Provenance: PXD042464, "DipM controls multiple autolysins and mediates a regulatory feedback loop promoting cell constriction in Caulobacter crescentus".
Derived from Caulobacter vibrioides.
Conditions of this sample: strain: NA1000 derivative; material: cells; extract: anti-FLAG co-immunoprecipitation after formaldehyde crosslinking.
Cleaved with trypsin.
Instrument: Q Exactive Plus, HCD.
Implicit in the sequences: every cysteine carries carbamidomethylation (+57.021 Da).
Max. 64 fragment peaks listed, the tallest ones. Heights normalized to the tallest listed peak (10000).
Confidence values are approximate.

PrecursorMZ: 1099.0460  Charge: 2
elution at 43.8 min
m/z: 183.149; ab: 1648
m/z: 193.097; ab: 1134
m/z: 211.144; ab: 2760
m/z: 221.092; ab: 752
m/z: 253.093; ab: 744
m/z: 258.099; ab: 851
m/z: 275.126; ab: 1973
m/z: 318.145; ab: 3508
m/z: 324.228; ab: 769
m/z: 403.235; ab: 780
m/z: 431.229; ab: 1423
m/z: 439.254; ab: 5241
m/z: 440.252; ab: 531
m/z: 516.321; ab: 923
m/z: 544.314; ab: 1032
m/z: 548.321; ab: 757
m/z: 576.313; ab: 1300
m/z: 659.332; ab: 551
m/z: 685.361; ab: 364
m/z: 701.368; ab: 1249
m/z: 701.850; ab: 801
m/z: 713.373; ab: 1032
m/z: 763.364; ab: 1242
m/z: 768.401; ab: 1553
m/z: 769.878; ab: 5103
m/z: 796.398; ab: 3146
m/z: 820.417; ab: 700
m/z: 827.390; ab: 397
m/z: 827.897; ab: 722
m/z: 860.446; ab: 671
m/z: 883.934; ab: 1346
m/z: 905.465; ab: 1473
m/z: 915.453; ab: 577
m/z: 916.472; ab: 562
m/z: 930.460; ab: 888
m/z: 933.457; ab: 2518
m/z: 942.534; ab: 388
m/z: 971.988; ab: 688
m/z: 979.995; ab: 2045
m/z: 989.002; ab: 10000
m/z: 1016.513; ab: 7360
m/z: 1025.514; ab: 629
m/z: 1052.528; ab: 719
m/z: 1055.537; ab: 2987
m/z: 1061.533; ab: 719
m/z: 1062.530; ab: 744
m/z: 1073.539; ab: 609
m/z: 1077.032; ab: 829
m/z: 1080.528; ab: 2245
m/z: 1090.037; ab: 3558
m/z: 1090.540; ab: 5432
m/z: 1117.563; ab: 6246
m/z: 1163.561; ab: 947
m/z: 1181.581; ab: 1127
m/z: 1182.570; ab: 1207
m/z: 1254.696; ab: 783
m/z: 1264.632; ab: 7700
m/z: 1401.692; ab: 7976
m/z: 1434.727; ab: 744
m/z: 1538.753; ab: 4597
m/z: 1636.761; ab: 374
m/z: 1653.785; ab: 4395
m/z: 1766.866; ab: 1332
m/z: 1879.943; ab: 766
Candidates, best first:
* GYPLLDHHFTPRPGAAETAF 99%
Modifications: none; Monoisotopic mass: 2196.0752 Da; Precursor mass error: +1.0 ppm; Share of listed intensity explained: 88%; Bond coverage: 11 of 19; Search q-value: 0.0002; Species: Caulobacter vibrioides; Observed mass: 2196.077 Da; Order not fixed by the main ion series: G1-Y2, P11-R12, P13-E17, T18-F20
Peak assignments:
- internal PL-CO, 183.149
- a2, 193.097
- internal PL, 211.144
- b2, 221.092
- internal DH, 253.093
- internal HH, 275.126
- b3, 318.145
- internal PLL, 324.228
- a4, 403.235
- b4, 431.229
- internal PLLD, 439.254
- a5, 516.321
- b5, 544.314
- internal PLLDH, 576.313
- internal PLLDHH, 713.373
- y8, 763.364
- a7, 768.401
- y14++, 769.878
- b7, 796.398
- y15++, 827.390
- y15++ iso1, 827.897
- y16++, 883.934
- a8, 905.465
- b8-H2O, 915.453
- b17++, 930.460
- b8, 933.457
- b18-H2O++, 971.988
- y18-H2O++, 979.995
- y18++, 989.002
- y10, 1016.513
- a9, 1052.528
- y19-H2O++, 1061.533
- b9, 1080.528
- parent-H2O++, 1090.037
- parent-NH3++, 1090.540
- y11, 1117.563
- b10-H2O, 1163.561
- b10, 1181.581
- y12, 1264.632
- y13, 1401.692
- b12, 1434.727
- y14, 1538.753
- y15-NH3, 1636.761
- y15, 1653.785
- y16, 1766.866
- y17, 1879.943